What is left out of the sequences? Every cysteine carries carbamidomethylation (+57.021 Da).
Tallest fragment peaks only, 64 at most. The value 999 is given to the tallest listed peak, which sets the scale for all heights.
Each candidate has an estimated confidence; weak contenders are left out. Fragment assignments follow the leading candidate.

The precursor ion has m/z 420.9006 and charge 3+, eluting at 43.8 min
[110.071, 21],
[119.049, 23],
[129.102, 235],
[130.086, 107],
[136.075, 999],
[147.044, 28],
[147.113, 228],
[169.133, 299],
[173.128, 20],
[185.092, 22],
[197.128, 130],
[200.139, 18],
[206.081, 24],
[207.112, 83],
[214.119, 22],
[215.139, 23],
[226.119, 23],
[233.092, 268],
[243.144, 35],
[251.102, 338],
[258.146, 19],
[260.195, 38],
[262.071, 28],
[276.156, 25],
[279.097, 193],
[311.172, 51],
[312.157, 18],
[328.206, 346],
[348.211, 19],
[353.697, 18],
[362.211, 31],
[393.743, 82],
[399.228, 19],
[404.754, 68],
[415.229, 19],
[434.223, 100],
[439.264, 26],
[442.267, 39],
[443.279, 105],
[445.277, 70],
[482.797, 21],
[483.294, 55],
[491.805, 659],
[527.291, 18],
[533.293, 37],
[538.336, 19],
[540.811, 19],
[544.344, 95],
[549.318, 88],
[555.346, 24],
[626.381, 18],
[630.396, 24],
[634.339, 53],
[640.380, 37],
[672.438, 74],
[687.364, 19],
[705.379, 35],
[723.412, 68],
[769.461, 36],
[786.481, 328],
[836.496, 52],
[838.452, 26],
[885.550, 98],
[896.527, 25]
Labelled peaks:
mz,ion
147.113,y1
260.195,y2
445.277,y4
544.344,y5
672.438,y6
786.481,y7
393.743,y7^2+
885.550,y8
443.279,y8^2+
491.805,y9^2+
549.318,y10^2+
279.097,b2
129.102,y1-H2O
130.086,y1-NH3
328.206,y6-NH3^2+
769.461,y7-NH3
483.294,y9-NH3^2+
251.102,a2
415.229,precursor-NH3^3+
169.133,int PV-CO
197.128,int PV
214.119,int VN
243.144,int NK
311.172,int PVN
312.157,int DPV
439.264,int PVNK
538.336,int PVNKV
136.075,immonium Y
Candidate peptides:
1) YDPVNKVNAIK, probability 99%
Modified residues: none; Calculated monoisotopic mass: 1259.6874 Da; Explained intensity: 77%; Bond coverage: 9 of 10; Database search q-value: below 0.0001; Organism: Bacteroides intestinalis; Observed mass: 1259.680 Da; Order taken from the database: N8-A9
Further peaks fit a co-eluting peptide: AKEIIATVSAEK (3+), giving b2 200.139, y2 276.156, y4 434.223, b4 442.267, y5 533.293, b5 555.346, b6 626.381, y6 634.339, y7 705.379

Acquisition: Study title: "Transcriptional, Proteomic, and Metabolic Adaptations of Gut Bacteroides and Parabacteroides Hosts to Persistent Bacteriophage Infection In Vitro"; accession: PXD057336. enzyme=trypsin. Instrument: Orbitrap Exploris 480, HCD.